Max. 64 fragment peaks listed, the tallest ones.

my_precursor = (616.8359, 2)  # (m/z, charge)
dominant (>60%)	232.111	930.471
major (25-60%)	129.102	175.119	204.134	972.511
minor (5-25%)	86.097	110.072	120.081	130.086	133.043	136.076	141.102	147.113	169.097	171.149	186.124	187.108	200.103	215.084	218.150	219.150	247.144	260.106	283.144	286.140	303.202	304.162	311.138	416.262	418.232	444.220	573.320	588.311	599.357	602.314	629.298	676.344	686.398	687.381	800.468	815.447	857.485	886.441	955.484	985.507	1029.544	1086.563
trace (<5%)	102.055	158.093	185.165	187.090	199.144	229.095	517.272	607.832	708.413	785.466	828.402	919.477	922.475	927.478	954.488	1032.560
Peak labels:
* 147.11 = y1 +K
* 204.13 = y2 +G
* 303.20 = y3 +V
* 418.23 = y4 +D
* 573.32 = b5
* 686.40 = b6 +L
* 815.45 = b7 +E
* 930.47 = b8 +D
* 1029.54 = b9 +V
* 1086.56 = b10 +G
* 129.10 = y1-18
* 130.09 = y1-17
* 186.12 = y2-18
* 187.11 = y2-17
* 607.83 = prec-18^2
* 86.10 = immonium L/I
* 102.06 = immonium E
Sequence: MRATLLEDVGK
Chance of being right: 0.99
Modified residues: none
Molecular formula: C52H93N15O17S
Monoisotopic mass: 1231.6595 Da
Matched intensity: 34%
Bonds covered: 6 of 10
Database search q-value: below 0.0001
Observed mass: 1231.657 Da

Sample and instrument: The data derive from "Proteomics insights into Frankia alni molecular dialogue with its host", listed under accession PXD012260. Sample origin: Frankia alni ACN14a. Proteins briefly run into SDS-PAGE, excised as a single band, trypsin-digested; peptides analysed by nanoLC-MS/MS on a Q Exactive HF. Proteins were proteolysed with trypsin.